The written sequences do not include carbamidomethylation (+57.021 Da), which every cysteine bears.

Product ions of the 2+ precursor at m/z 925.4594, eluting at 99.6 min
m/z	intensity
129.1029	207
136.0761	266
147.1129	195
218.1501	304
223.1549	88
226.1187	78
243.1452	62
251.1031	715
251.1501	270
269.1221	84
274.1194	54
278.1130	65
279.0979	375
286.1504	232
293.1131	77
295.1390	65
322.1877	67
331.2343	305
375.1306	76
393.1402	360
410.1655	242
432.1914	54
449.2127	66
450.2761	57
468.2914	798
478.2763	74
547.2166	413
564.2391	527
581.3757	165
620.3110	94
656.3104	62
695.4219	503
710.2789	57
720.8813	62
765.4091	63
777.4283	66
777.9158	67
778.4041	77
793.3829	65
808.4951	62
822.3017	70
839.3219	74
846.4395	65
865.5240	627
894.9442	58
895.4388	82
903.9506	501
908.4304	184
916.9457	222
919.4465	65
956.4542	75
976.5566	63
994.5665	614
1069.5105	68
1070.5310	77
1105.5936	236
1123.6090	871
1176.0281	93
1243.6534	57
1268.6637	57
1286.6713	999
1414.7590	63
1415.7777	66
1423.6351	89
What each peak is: 147.1129 y1, 218.1501 y2, 331.2343 y3, 468.2914 y4, 581.3757 y5, 695.4219 y6, 808.4951 y7, 865.5240 y8, 994.5665 y9, 1123.6090 y10, 1286.6713 y11, 1414.7590 y12, 846.4395 y14^2+, 564.2391 b4, 129.1029 y1-18, 976.5566 y9-18, 1105.5936 y10-18, 1268.6637 y11-18, 547.2166 b4-17, 710.2789 b5-17, 839.3219 b6-17, 916.9457 precursor-17^2+, 223.1549 int(IH-28), 243.1452 int(NK), 251.1501 int(IH), 278.1130 int(YN), 293.1131 int(YE), 322.1877 int(HLA), 478.2763 int(INIH), 136.0761 Y immonium
ID: [Carbamyl]-DYNKYEEGINIHLAK
Chance of being right: 80%
Competing matches: DYNK[Carbamyl]YEEGINIHLAK [20%]
From protein: Cleavage stimulation factor subunit 3 (CSTF3, Q12996)

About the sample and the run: Taxonomy: Homo sapiens. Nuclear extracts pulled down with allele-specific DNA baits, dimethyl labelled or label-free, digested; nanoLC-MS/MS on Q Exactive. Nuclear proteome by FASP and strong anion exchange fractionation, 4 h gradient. The sample: strain: LoVo. The peptides result from digestion with trypsin. Fragmentation was done with HCD.